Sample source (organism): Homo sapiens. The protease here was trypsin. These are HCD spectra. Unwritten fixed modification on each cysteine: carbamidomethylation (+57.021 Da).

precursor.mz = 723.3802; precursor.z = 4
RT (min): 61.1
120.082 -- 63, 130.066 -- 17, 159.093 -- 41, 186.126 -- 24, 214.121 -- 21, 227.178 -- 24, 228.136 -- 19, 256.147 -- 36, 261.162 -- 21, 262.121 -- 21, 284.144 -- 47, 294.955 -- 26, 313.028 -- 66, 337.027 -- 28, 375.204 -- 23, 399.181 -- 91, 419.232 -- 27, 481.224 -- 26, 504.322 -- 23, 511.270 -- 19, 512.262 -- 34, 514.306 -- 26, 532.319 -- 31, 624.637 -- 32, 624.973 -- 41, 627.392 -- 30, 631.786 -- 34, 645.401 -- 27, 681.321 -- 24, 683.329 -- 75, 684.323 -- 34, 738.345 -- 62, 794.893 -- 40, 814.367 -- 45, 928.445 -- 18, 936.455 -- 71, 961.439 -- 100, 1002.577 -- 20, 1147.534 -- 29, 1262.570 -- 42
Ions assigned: 375.204 = y3, 512.262 = y4, 683.329 = y6, 814.367 = y7, 961.439 = y8, 481.224 = y8^2+, 1147.534 = y10, 1262.570 = y11, 631.786 = y11^2+, 681.321 = y12^2+, 738.345 = y13^2+, 794.893 = y14^2+, 936.455 = y16^2+, 624.637 = y16^3+, 419.232 = b4, 532.319 = b5, 645.401 = b6, 399.181 = y7-NH3^2+, 514.306 = b5-H2O, 627.392 = b6-H2O, 1002.577 = b9-NH3, 504.322 = a5, 186.126 = int. NV-CO, 214.121 = int. NV, 227.178 = int. IL, 228.136 = int. LN, 256.147 = int. PW-CO, 261.162 = int. FI, 262.121 = int. FN, 284.144 = int. PW, 511.270 = int. NPWL, 120.082 = immonium F, 159.093 = immonium W, 624.973 = y16^3+ iso1
Call: LGTFILLFNPWLNVDSVFMGNHAER, 0.99
Modified residues: none; Calculated monoisotopic mass: 2889.4636 Da; Explained intensity: 87%; Bonds covered: 14 of 24; Species: Homo sapiens; Neutral mass: 2889.492 Da; Stretches of unproven order: L1-F4, L7-N9, P10-W11, S16-V17, G20-N21, A23-R25